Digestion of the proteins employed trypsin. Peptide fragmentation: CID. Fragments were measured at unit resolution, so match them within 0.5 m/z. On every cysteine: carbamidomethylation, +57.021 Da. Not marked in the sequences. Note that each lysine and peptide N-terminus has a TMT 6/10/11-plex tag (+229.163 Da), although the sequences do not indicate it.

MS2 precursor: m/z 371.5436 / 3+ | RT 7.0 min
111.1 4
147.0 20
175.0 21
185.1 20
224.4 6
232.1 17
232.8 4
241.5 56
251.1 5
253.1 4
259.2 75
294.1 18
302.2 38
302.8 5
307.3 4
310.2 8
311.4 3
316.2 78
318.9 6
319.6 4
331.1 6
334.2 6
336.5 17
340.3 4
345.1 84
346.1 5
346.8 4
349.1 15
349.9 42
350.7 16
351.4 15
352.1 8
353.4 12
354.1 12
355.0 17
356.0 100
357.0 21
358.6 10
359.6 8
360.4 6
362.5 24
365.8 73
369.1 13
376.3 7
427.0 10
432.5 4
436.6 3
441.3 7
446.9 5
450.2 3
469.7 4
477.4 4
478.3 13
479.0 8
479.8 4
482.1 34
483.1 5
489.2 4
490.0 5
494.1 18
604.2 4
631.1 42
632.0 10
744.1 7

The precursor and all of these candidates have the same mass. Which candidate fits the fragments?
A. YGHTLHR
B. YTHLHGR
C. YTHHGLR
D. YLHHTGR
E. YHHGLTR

YTHLHGR (B).

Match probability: 98%
Labelled peaks: {"175.0": "y1", "185.1": "y3²⁺", "232.1": "y2", "241.5": "y4²⁺", "310.2": "y5²⁺", "316.2": "b3²⁺", "365.8": "p-H2O³⁺", "369.1": "y3", "441.3": "b5²⁺", "469.7": "b6²⁺", "482.1": "y4", "483.1": "y4+i", "494.1": "b2", "631.1": "b3", "632.0": "b3+i"}